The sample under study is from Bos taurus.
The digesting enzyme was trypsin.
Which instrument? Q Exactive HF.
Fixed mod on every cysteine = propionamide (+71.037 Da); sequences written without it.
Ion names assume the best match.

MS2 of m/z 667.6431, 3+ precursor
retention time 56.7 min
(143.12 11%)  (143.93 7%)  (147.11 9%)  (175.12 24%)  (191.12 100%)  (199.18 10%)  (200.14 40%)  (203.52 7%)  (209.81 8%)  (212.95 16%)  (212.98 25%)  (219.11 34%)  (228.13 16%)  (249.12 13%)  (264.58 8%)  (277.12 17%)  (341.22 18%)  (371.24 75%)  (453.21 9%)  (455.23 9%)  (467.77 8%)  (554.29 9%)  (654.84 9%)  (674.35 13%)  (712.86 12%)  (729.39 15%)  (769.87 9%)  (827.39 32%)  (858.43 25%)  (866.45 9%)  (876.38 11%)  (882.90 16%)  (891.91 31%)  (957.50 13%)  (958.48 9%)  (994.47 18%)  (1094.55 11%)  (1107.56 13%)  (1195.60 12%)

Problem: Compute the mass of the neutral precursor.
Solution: From (m/z − 1.00728) × 3 we get 1999.907 Da.

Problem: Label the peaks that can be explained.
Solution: {"y1": 175.12, "a2": 191.12, "b2": 219.11, "FE-CO internal": 249.12, "FE internal": 277.12, "y3": 371.24, "y12^2+": 654.84, "y7": 729.39, "y14^2+": 769.87, "y15^2+": 827.39, "y8": 858.43, "y16-H2O^2+": 882.90, "y16^2+": 891.91, "y9": 957.50, "y10": 1094.55, "y11": 1195.60}

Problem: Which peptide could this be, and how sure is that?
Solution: AFEDDDITHVEGSVDPVR
Confidence: 0.99

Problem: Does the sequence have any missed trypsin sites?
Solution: No missed sites.

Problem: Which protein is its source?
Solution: Obg-like ATPase 1 (OLA1, Q2HJ33), residues 126 to 143.

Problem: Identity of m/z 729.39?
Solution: The ion observed at m/z 729.39 is y7. It represents the last 7 residues (GSVDPVR), charge 1+.

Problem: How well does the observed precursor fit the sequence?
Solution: The calculated m/z is 667.6447, so the error is -2.4 ppm.